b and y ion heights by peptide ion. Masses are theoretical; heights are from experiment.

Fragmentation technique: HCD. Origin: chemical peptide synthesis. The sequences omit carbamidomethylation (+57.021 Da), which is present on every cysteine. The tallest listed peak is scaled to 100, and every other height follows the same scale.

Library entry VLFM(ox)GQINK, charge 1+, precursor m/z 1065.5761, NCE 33
147.113|7 <y1>
213.160|37 <b2>
261.156|55 <y2>
360.228|58 <b3>
374.240|36 <y3>
502.298|23 <y4>
507.264|28 <b4>
559.320|100 <y5>
564.285|19 <b5>
692.344|68 <b6>
706.355|41 <y6>
805.428|23 <b7>
853.424|39 <y7>
966.508|13 <y8>

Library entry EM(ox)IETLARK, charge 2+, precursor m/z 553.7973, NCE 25
147.113|12 <y1>
277.085|70 <b2>
303.214|11 <y2>
359.216|6 <y6^2>
374.251|26 <y3>
390.169|20 <b3>
415.758|27 <y7^2>
480.745|6 <b8^2>
487.335|27 <y4>
489.276|39 <y8^2>
519.212|12 <b4>
588.383|83 <y5>
620.260|2 <b5>
717.425|86 <y6>
733.344|1 <b6>
830.509|100 <y7>
960.482|10 <b8>

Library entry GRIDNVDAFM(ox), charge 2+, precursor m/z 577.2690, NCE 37
166.053|78 <y1>
214.130|3 <b2>
313.122|26 <y2>
327.214|1 <b3>
442.241|20 <b4>
556.284|20 <b5>
655.352|7 <b6>
770.379|100 <b7>
841.416|37 <b8>
988.485|11 <b9>

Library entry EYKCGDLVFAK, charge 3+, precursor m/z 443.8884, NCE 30
147.113|53 <y1>
183.113|8 <y3^2>
218.150|58 <y2>
232.647|6 <y4^2>
365.218|100 <y3>
464.287|61 <y4>
519.276|11 <y9^2>
577.371|17 <y5>
592.276|4 <b10^2>
692.398|4 <y6>
749.419|5 <y7>
753.287|5 <b6>
909.450|5 <y8>

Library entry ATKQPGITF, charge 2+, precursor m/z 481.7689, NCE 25
166.086|52 <y1>
173.092|26 <b2>
267.134|100 <y2>
292.164|2 <b6^2>
301.187|6 <b3>
348.706|5 <b7^2>
380.218|1 <y3>
399.229|25 <b8^2>
429.246|21 <b4>
437.239|3 <y4>
446.250|9 <y8^2>
526.298|2 <b5>
534.292|37 <y5>
583.320|9 <b6>
662.351|6 <y6>
696.404|67 <b7>
790.446|67 <y7>
797.452|29 <b8>
891.493|9 <y8>

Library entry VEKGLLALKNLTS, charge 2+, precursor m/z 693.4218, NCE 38
106.050|27 <y1>
207.098|77 <y2>
229.118|100 <b2>
357.213|25 <b3>
414.235|97 <b4>
434.225|8 <y4>
527.319|62 <b5>
533.835|26 <b10^2>
562.320|86 <y5>
579.366|18 <y11^2>
640.403|42 <b6>
675.404|36 <y6>
711.440|54 <b7>
746.441|31 <y7>
824.524|45 <b8>
859.525|17 <y8>
952.619|12 <b9>
1029.630|9 <y10>
1066.662|7 <b10>
1157.725|7 <y11>
1179.746|5 <b11>

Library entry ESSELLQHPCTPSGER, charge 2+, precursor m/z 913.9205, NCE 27
175.119|5 <y1>
217.082|1 <b2>
433.157|5 <b4>
520.733|7 <y9^2>
545.268|13 <y5>
546.241|10 <b5>
584.762|2 <y10^2>
641.304|15 <y11^2>
641.790|3 <b11^2>
646.315|4 <y6>
659.325|9 <b6>
697.846|10 <y12^2>
762.367|1 <y13^2>
787.383|7 <b7>
805.883|6 <y14^2>
849.399|5 <y15^2>
903.399|100 <y8>
924.442|31 <b8>
1040.458|39 <y9>
1168.516|19 <y10>
1181.526|1 <b10>
1281.600|8 <y11>
1282.573|9 <b11>
1394.685|3 <y12>

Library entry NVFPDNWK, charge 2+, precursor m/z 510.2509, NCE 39
147.113|13 <y1>
214.119|64 <b2>
330.161|24 <y5^2>
333.192|39 <y2>
361.187|12 <b3>
403.695|2 <y6^2>
447.235|46 <y3>
562.262|28 <y4>
659.315|100 <y5>
806.383|40 <y6>

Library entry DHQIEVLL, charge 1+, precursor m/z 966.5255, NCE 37
253.093|100 <b2>
381.152|86 <b3>
494.236|15 <b4>
623.278|17 <b5>
722.347|3 <b6>

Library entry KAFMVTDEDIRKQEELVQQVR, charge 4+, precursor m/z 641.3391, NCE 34
175.119|64 <y1>
200.139|11 <b2>
274.187|11 <y2>
315.190|3 <y5^2>
347.208|8 <b3>
402.246|33 <y3>
478.248|19 <b4>
509.298|11 <y12^3>
530.305|100 <y4>
577.317|17 <b5>
590.655|6 <y14^3>
628.997|6 <y15^3>
629.373|72 <y5>
645.328|3 <b16^3>
653.827|3 <b11^2>
662.680|8 <y16^3>
678.364|6 <b6>
695.703|6 <y17^3>
706.902|6 <y11^2>
739.383|19 <y18^3>
742.457|22 <y6>
763.444|44 <y12^2>
781.903|6 <b13^2>
793.391|8 <b7>
820.958|8 <y13^2>
871.500|8 <y7>
885.479|19 <y14^2>
910.946|8 <b15^2>
942.992|19 <y15^2>
967.488|8 <b16^2>
993.516|53 <y16^2>
1000.542|6 <y8>
1037.461|11 <b9>
1043.050|25 <y17^2>
1108.571|8 <y18^2>

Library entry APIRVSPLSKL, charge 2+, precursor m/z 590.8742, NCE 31
132.102|3 <y1>
169.097|4 <b2>
260.197|28 <y2>
312.695|4 <b6^2>
347.229|19 <y3>
361.221|10 <b7^2>
417.763|3 <b8^2>
438.282|6 <b4>
461.279|3 <b9^2>
525.327|10 <b10^2>
537.351|4 <b5>
555.356|7 <y10^2>
557.366|5 <y5>
624.383|29 <b6>
834.520|87 <b8>
899.567|2 <y8>
921.552|100 <b9>
1012.651|3 <y9>
1049.647|3 <b10>

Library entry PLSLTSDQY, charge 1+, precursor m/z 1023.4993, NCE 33
211.144|42 <b2>
298.176|100 <b3>
310.140|13 <y2>
411.260|31 <b4>
425.167|6 <y3>
512.199|6 <y4>
512.308|24 <b5>
599.340|8 <b6>
613.246|10 <y5>
714.367|40 <b7>
726.330|5 <y6>
813.362|5 <y7>
842.425|12 <b8>